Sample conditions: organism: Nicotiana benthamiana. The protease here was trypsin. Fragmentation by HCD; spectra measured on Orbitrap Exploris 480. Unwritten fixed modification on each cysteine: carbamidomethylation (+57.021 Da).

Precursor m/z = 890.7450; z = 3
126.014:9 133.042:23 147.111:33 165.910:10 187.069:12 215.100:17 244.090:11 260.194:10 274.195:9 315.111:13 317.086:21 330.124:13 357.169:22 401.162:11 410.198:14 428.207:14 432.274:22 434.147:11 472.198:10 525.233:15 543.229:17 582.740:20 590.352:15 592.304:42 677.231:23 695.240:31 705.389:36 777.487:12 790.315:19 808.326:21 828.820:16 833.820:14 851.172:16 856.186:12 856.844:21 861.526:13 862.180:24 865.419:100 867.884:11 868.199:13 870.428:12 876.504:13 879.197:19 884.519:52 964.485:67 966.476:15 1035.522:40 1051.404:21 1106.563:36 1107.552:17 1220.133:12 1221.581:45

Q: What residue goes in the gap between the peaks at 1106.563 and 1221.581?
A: Spacing 115.018 -> aspartate (D), residue mass 115.027.

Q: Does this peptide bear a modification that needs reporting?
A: Negative.

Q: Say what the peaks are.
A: {"147.111": "y(1)", "260.194": "y(2)", "432.274": "y(4)", "592.304": "y(5)", "705.389": "y(6)", "865.419": "y(7)", "964.485": "y(8)", "1035.522": "y(9)", "1106.563": "y(10)", "1221.581": "y(11)", "695.240": "b(6)", "808.326": "b(7)", "1051.404": "b(9)", "317.086": "b(3)-H2O", "677.231": "b(6)-H2O", "790.315": "b(7)-H2O", "187.069": "int AD", "215.100": "int DV", "244.090": "int EN", "330.124": "int DVD", "401.162": "int ADVD", "428.207": "int ENLA", "434.147": "int CLC", "133.042": "imm C(cam)"}

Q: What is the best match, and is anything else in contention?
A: SSCCSLIENLADVDAAVCLCTAIK [99%]

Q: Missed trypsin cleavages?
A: Zero missed sites.